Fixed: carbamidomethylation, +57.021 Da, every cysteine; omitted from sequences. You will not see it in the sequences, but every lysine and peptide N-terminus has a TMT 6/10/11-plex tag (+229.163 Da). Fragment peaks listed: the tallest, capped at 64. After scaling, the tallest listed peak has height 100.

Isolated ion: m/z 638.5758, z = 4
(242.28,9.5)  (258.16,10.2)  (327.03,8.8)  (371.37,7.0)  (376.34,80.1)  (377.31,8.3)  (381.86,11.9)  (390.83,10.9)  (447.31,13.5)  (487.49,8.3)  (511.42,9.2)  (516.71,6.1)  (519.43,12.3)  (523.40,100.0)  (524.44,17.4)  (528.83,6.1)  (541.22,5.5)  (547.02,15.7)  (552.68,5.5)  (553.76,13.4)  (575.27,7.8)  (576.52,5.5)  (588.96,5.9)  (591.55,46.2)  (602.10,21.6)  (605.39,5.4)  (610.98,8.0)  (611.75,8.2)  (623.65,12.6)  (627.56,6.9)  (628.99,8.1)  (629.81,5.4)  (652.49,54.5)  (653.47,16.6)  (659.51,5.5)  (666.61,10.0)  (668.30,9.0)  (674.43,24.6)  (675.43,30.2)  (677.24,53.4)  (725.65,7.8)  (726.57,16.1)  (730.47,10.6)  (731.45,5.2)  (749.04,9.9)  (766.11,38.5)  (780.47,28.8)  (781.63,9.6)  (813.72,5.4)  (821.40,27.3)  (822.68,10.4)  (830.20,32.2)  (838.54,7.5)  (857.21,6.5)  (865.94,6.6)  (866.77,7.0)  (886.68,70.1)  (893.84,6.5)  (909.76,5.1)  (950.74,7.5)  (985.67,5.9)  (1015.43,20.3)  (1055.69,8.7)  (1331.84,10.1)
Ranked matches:
1. GSSNVFSM(ox)FEQAQIQEFK (99%)
Monoisotopic mass: 2550.2830 Da
Explained intensity: 68%
Source protein: Myosin regulatory light chain 2, atrial isoform (Myl7, Q9QVP4)
Protein's organism: Mus musculus
Neutral mass: 2550.274 Da
Residues whose order the peaks leave open: G1-N4
Fragment assignments: 327.03: y3 2+; 376.34: y1; 377.31: y1 13C; 390.83: y4 2+; 447.31: y5 2+; 511.42: y6 2+; 523.40: y2; 524.44: y2 13C; 547.02: y7 2+; 575.27: b4; 602.10: b9 2+; 610.98: y8 2+; 652.49: y3; 653.47: y3 13C; 666.61: b10 2+ or y9-H2O 2+; 674.43: b5; 675.43: y9 2+; 730.47: b11 2+; 749.04: y10 2+; 766.11: b12 2+; 780.47: y4; 781.63: y4 13C; 821.40: b6; 822.68: y11 2+; 830.20: b13 2+; 857.21: y12-H2O 2+; 865.94: y12 2+; 886.68: b14 2+; 950.74: b15 2+; 1015.43: b16 2+; 1055.69: b8

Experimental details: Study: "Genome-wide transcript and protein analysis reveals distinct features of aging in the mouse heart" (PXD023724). Taxon: Mus musculus. Whole hearts lysed in SDS buffer, reduced/alkylated, methanol/chloroform precipitated, Lys-C/trypsin digested, TMT 10-plex labelled, basic reversed-phase fractionated into 24 fractions, LC-MS/MS on Orbitrap Fusion. Sample conditions: strain: Diversity Outbred; material: heart; mixed in run: 10 mice of ages 6, 12 and 18 months, both sexes. The sample was digested using trypsin. Instrument = Orbitrap Fusion; fragmentation = CID. Fragment tolerance: 0.5 m/z.